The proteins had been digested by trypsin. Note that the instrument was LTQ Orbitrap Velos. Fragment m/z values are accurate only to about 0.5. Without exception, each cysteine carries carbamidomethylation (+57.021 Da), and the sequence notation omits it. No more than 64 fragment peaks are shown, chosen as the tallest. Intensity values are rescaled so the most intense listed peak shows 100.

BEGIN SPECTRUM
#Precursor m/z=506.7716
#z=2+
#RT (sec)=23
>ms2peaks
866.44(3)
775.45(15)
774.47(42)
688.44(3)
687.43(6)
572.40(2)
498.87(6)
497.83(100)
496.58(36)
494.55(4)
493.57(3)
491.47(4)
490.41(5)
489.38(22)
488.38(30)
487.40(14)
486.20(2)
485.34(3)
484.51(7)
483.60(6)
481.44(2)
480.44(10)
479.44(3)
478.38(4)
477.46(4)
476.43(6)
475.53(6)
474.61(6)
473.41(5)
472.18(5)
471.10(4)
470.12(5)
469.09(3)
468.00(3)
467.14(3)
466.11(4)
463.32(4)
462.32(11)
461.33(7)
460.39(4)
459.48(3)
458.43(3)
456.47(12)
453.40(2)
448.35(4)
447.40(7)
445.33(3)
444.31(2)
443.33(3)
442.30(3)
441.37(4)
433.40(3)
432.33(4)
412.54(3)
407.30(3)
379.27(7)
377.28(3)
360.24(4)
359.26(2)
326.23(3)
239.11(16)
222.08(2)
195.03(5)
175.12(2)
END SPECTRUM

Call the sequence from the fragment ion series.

The precursor at m/z 506.7716, charge 2+, has a neutral mass of 1011.529 Da.

y series, read from the C-terminus, starting from water plus a proton (19.018):
y 360.24: +341.22 = residues not identified by this step
y 473.41: +113.17 = L/I
y 572.40: +98.99 = V
y 687.43: +115.03 = D
y 774.47: +87.04 = S
From the end of the y ladder to the whole peptide (MH+): 238.07 = maybe H + T; order not shown

From the N-terminus, the b series, with one proton (1.007) as its origin:
b2 239.11: +238.10 = maybe H + T; order not shown
b3 326.23: +87.12 = S
b 866.44: +540.21 = residues not identified by this step
Remainder from the last b ion to MH+ minus water: 128.09 = K/Q

Between the cleavages of b 866.44 and y 360.24, by the precursor mass: 213.14 = maybe G + R, or N + V; order not shown

Reading, N- to C-terminus: <238.10>SDVL<213.14>(K/Q) (unresolved stretches are given as masses). Any L could be I.

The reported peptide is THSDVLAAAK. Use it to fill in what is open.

238.10: TH, 238.107 by calculation
213.14: AAA, 213.111 by calculation
The peptide's calculated mass is 1011.535 Da.

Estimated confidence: near certain, 99%
Assigned peaks: 239.11 -> b2, 326.23 -> b3, 360.24 -> y4, 456.47 -> y9^2+, 473.41 -> y5, 497.83 -> p-H2O^2+, 572.40 -> y6, 687.43 -> y7, 688.44 -> y7 M+1, 774.47 -> y8, 775.45 -> y8 M+1, 866.44 -> b9